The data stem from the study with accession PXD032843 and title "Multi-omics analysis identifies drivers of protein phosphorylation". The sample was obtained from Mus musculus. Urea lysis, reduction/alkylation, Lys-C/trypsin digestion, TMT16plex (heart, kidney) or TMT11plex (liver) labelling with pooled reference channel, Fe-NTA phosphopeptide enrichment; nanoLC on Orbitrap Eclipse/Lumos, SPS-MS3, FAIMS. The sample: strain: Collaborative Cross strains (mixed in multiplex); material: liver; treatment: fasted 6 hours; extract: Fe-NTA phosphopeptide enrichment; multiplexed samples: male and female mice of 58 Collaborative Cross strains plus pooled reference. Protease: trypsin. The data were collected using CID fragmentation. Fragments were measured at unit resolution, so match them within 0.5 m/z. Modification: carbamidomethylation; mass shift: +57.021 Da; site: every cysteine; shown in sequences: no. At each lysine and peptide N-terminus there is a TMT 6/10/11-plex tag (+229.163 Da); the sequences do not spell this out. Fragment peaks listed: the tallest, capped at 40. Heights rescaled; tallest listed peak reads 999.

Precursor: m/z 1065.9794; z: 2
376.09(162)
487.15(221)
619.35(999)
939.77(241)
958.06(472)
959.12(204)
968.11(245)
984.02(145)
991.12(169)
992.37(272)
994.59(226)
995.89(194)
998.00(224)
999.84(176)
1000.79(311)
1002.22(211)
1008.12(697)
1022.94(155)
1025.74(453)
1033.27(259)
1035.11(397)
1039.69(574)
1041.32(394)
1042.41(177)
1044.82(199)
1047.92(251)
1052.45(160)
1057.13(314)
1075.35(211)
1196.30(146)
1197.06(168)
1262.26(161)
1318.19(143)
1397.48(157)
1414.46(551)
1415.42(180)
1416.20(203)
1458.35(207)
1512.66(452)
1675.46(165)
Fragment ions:
ion	m/z
y1+	376.09
y4+	619.35
y7+	992.37
b2+	487.15
b9+	1397.48
b10+	1512.66
y8-H3PO4+	1075.35
b7-H3PO4+	1041.32
b10-H3PO4+	1414.46
p-H2O++	1057.13
b7-H3PO4+ iso1	1042.41
b10-H3PO4+ iso1	1415.42
Top hit: EQINEDT(ph)EEDGGEK, high
PTMs: phosphorylation on T7 | Calculated monoisotopic mass: 2129.9407 Da | Precursor mass error: +1.6 ppm | Bond coverage: 5 of 13 | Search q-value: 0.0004 | Protein's organism: Mus musculus | Observed mass: 2129.944 Da | Residues whose order the peaks leave open: E1-Q2, I3-T7, G11-E13